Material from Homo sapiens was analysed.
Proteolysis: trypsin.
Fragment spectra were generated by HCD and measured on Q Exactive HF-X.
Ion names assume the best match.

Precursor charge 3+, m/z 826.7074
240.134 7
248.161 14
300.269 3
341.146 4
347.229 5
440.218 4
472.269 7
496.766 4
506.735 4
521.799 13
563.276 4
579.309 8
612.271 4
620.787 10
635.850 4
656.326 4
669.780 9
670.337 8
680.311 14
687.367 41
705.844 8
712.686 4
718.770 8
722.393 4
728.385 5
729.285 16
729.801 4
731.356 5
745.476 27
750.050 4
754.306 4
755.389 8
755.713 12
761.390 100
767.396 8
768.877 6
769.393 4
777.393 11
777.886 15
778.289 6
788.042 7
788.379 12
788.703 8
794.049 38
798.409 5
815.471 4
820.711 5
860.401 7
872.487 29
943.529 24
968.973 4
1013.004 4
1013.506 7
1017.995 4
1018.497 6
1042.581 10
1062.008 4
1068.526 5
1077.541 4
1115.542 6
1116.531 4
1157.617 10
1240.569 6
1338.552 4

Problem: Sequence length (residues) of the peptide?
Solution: The peptide is 21 residues long.

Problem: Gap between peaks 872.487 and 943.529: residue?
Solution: Observed difference: 71.042. Matching residue: alanine (A). Residue mass: 71.037.

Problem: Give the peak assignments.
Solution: 248.161 -> y_2 +TK, 347.229 -> y_3 +V, 687.367 -> y_6 +PNE, 815.471 -> y_7 +K, 872.487 -> y_8 +G, 943.529 -> y_9 +A, 472.269 -> y_9(2+), 1042.581 -> y_10 +V, 521.799 -> y_10(2+), 1157.617 -> y_11 +D, 579.309 -> y_11(2+), 635.850 -> y_12(2+) +I, 731.356 -> b_6, 860.401 -> b_7 +E, 718.770 -> b_11(2+), 670.337 -> y_6-NH3, 1018.497 -> y_18-H3PO4(2+), 1062.008 -> y_19-H3PO4(2+), 240.134 -> b_2-H2O, 612.271 -> b_10-H3PO4(2+), 1338.552 -> b_11-H3PO4, 669.780 -> b_11-H3PO4(2+), 794.049 -> precursor-H3PO4(3+), 820.711 -> precursor-H2O(3+), 341.146 -> int(PNE), 440.218 -> int(PNEV)

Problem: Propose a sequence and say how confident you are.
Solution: {"KESKEEET[Phospho]S[Phospho]IDVAGKPNEVTK": 0.98}